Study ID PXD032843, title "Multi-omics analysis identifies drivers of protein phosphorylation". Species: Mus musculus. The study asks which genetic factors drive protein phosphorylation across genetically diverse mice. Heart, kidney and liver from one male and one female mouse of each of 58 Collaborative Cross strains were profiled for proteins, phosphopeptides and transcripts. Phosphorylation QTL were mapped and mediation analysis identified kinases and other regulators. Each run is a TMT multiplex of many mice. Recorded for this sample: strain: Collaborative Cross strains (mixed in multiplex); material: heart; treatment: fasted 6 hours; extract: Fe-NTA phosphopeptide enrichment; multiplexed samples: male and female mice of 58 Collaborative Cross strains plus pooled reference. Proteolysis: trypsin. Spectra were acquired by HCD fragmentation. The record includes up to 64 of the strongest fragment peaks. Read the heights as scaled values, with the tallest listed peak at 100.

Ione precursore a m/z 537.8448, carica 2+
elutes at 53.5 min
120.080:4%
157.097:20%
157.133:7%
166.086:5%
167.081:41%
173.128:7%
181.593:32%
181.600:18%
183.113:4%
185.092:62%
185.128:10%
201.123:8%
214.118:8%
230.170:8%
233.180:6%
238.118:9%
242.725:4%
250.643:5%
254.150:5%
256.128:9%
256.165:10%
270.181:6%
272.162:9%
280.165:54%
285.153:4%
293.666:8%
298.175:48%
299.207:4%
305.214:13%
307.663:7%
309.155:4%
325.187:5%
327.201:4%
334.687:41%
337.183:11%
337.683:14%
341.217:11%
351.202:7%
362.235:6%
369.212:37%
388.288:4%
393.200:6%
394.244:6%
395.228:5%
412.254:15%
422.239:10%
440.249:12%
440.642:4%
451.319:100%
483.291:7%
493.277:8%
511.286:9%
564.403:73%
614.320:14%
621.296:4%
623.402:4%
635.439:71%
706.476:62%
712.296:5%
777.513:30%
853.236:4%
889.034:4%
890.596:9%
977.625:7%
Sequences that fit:
* [Acetyl]-AALAALAK[TMTpro] (55%)
* [Acetyl]-AALAAALK[TMTpro] (40%)
Marked peaks, taking the likeliest candidate: 451.319 y1 | 635.439 y3 | 706.476 y4 | 185.092 b2 | 280.165 b3-H2O | 298.175 b3 | 167.081 b2-H2O | 369.212 b4 | 777.513 y5 | 157.097 a2 | 412.254 a5 | 305.214 cleaved tag | 440.249 b5 | 341.217 a4 | 256.165 int ALA | 185.128 int AL | 422.239 b5-H2O | 890.596 y6 | 351.202 b4-H2O | 157.133 int AL-CO | 270.181 a3 | 327.201 int ALAA